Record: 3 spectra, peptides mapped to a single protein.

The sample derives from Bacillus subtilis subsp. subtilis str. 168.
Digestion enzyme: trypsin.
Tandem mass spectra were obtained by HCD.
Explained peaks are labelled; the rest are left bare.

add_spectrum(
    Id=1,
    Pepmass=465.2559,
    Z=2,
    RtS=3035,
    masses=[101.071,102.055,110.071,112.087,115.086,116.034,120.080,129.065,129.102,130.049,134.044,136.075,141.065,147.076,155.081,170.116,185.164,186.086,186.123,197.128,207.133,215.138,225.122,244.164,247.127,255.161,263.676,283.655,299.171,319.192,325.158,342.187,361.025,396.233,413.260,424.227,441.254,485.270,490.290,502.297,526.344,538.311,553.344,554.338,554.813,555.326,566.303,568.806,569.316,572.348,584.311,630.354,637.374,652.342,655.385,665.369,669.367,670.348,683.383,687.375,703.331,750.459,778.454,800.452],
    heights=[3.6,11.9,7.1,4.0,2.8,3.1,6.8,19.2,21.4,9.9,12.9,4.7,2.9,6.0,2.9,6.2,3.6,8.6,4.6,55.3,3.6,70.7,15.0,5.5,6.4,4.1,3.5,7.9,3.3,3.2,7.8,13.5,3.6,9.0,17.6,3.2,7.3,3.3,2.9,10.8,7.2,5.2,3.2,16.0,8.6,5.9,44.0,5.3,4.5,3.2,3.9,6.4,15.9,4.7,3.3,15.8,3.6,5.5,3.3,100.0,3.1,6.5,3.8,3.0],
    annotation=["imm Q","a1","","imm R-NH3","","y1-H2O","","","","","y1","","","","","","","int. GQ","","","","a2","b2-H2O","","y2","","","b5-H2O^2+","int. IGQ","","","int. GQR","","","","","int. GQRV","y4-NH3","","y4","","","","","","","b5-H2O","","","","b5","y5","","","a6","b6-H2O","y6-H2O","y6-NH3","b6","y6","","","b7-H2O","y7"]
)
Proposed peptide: EIGQRVLD, probability 0.99

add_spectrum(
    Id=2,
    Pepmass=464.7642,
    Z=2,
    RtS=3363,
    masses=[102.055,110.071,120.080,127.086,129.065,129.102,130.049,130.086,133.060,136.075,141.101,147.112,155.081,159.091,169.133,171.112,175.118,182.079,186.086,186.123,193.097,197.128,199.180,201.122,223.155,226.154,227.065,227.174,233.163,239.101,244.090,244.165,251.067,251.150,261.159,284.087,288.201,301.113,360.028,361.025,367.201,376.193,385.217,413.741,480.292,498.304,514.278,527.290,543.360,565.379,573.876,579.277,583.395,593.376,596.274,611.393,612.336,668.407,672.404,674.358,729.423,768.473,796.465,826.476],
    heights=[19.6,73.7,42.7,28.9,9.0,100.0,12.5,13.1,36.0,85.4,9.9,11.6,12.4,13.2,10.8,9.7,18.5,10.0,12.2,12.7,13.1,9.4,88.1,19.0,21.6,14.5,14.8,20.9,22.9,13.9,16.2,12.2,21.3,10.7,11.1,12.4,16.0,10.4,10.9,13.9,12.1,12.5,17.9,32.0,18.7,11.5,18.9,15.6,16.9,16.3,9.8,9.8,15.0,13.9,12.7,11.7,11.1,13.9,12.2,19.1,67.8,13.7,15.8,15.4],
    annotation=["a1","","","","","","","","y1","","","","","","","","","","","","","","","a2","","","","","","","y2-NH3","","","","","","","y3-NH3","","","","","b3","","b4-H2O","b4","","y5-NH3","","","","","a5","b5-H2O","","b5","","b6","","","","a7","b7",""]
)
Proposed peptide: EVRLIGQN, probability 0.98

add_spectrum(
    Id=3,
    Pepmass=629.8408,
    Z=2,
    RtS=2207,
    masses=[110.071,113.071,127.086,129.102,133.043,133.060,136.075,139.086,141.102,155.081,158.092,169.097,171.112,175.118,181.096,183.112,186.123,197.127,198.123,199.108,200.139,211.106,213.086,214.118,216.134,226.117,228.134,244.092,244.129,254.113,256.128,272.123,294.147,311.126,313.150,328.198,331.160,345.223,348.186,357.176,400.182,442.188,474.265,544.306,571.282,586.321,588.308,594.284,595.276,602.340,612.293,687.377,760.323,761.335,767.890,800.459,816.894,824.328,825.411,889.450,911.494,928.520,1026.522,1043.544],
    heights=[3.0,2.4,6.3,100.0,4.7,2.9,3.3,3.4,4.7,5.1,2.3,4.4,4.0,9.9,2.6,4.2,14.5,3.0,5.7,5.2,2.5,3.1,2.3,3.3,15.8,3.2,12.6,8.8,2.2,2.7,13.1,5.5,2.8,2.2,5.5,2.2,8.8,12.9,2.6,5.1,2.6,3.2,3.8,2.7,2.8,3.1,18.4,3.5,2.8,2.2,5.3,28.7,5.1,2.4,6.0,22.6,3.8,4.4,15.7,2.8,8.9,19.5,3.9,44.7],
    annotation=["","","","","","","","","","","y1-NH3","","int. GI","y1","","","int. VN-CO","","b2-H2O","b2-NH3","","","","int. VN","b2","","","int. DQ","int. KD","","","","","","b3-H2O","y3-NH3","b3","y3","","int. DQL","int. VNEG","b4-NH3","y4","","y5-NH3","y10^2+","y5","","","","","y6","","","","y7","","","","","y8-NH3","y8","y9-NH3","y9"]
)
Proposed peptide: SKDQLVNEGIR, probability 0.99

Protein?
Translation initiation factor IF-3 (infC, P55872).

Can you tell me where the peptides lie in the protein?
SKDQLVNEGIR (3-13), EVRLIGQN (16-23), EIGQRVLD (132-139).

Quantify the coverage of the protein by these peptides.
27 of 173 residues (16%).